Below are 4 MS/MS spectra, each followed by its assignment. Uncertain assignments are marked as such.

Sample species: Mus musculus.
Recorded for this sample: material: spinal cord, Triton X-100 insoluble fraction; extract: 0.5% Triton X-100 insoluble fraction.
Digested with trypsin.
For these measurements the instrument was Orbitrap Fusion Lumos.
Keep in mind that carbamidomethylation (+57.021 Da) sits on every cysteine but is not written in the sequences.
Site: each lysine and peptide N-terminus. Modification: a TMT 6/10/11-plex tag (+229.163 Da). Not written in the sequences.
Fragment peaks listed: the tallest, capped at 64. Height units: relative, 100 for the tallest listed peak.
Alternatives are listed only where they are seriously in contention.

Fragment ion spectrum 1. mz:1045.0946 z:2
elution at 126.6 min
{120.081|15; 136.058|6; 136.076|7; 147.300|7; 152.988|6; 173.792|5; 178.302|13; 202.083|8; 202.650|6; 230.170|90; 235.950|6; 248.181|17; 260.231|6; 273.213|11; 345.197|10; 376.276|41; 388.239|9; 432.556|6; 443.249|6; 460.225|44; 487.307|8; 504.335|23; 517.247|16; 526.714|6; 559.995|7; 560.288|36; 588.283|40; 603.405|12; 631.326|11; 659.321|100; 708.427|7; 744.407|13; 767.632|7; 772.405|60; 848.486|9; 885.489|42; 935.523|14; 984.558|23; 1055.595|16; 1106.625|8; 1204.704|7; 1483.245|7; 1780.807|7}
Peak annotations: 376.276 = y1 +K | 504.335 = y2 +Q | 603.405 = y3 +V | 848.486 = y5 +NM | 935.523 = y6 +S | 1204.704 = y9 +VAV | 345.197 = b1 +D | 460.225 = b2 +D | 517.247 = b3 +G | 588.283 = b4 +A | 659.321 = b5 +A | 772.405 = b6 +I | 885.489 = b7 +L | 984.558 = b8 +V | 1055.595 = b9 +A | 487.307 = y2-NH3 | 560.288 = a4 | 631.326 = a5 | 744.407 = a6 | 202.083 = int. SN | 230.170 = cleaved tag
Proposed peptide: DDGAAILVAVSNMVQK - 0.99

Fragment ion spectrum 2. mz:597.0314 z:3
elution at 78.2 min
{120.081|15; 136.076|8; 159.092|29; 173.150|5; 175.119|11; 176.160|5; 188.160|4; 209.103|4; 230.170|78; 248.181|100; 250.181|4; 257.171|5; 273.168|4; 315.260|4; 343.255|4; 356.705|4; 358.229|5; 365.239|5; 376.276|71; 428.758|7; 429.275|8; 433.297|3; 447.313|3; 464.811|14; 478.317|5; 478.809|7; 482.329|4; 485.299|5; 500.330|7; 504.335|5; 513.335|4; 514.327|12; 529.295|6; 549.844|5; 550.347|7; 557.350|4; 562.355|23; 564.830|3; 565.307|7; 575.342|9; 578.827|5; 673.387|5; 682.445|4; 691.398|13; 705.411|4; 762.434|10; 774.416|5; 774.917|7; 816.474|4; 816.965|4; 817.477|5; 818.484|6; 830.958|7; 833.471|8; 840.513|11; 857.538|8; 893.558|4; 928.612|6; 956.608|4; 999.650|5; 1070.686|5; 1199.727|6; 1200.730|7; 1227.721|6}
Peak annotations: 376.276 = y1 +K | 562.355 = y2 +W | 691.398 = y3 +E | 762.434 = y4 +A | 833.471 = y5 +A | 343.255 = b1 +I | 250.181 = b2++ +R | 857.538 = b6 | 429.275 = b6++ | 956.608 = b7 +V | 478.809 = b7++ | 514.327 = b8++ +A | 549.844 = b9++ +A | 1227.721 = b10 +E | 273.168 = y2-NH3++ | 673.387 = y3-H2O | 482.329 = b2-NH3 | 682.445 = b4-NH3 | 840.513 = b6-NH3 | 315.260 = a1 | 928.612 = a7 | 1199.727 = a10 | 159.092 = immonium W | 230.170 = cleaved tag | 550.347 = b9++ 13C | 1200.730 = a10 13C
Proposed peptide: IRVTTGVAAEWK - 0.99

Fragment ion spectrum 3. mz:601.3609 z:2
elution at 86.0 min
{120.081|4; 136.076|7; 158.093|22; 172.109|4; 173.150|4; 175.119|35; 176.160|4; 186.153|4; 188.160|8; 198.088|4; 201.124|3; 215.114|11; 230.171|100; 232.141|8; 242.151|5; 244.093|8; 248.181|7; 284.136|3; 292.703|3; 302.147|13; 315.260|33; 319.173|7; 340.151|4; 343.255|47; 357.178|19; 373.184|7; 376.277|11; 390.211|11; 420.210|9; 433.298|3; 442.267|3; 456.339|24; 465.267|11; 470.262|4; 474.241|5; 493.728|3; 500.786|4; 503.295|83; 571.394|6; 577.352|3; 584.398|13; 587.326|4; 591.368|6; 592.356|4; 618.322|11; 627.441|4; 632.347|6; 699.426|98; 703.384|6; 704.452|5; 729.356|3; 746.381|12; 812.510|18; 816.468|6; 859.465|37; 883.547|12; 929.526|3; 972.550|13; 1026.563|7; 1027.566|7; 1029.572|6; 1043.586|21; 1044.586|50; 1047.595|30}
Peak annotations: 175.119 = y1 +R | 232.141 = y2 +G | 319.173 = y3 +S | 390.211 = y4 +A | 503.295 = y5 +I | 618.322 = y6 +D | 746.381 = y7 +Q | 859.465 = y8 +L | 343.255 = b1 +I | 456.339 = b2 +L | 584.398 = b3 +Q | 699.426 = b4 +D | 812.510 = b5 +I | 883.547 = b6 +A | 158.093 = y1-NH3 | 215.114 = y2-NH3 | 302.147 = y3-NH3 | 373.184 = y4-NH3 | 729.356 = y7-NH3 | 315.260 = a1 | 592.356 = p-H2O++ | 242.151 = int. LQ | 244.093 = int. QD | 357.178 = int. LQD | 470.262 = int. LQDI | 230.171 = cleaved tag
Proposed peptide: ILQDIASGR - 0.99

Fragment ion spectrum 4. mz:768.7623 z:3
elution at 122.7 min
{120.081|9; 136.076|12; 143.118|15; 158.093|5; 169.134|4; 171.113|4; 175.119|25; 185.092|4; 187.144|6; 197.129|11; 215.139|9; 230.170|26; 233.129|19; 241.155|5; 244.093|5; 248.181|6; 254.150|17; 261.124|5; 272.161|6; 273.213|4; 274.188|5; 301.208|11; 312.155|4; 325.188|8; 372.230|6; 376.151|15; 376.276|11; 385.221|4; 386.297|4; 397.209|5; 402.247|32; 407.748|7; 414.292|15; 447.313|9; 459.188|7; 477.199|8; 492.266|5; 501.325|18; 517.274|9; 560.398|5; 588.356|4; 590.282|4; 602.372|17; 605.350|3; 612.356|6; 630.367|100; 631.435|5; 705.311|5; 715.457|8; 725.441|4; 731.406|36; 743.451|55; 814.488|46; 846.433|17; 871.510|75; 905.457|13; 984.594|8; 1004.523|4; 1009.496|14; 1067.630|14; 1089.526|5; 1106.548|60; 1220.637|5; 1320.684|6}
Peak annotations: 175.119 = y1 +R | 274.188 = y2 +V | 402.247 = y3 +Q | 517.274 = y4 +D | 731.406 = y6 +TL | 846.433 = y7 +D | 1009.496 = y8 +Y | 1106.548 = y9 +P | 1320.684 = y11 +TL | 301.208 = b1 +A | 414.292 = b2 +L | 501.325 = b3 +S | 630.367 = b4 +E | 743.451 = b5 +I | 814.488 = b6 +A | 871.510 = b7 +G | 984.594 = b8 +I | 158.093 = y1-NH3 | 385.221 = y3-NH3 | 1089.526 = y9-NH3 | 612.356 = b4-H2O | 725.441 = b5-H2O | 1067.630 = b9-H2O | 273.213 = a1 | 386.297 = a2 | 602.372 = a4 | 715.457 = a5 | 143.118 = int. GI-CO | 171.113 = int. GI | 187.144 = int. IT-CO | 197.129 = int. IT-H2O | 215.139 = int. IT | 233.129 = int. PY-CO | 244.093 = int. DQ | 254.150 = int. GIT-H2O | 261.124 = int. PY | 272.161 = int. GIT | 376.151 = int. PYD | 477.199 = int. PYDT | 590.282 = int. PYDTL | 705.311 = int. PYDTLD | 136.076 = immonium Y | 230.170 = cleaved tag
Proposed peptide: ALSEIAGITLPYDTLDQVR - 0.65; or ALSEIAGITLPYDLTDQVR - 0.35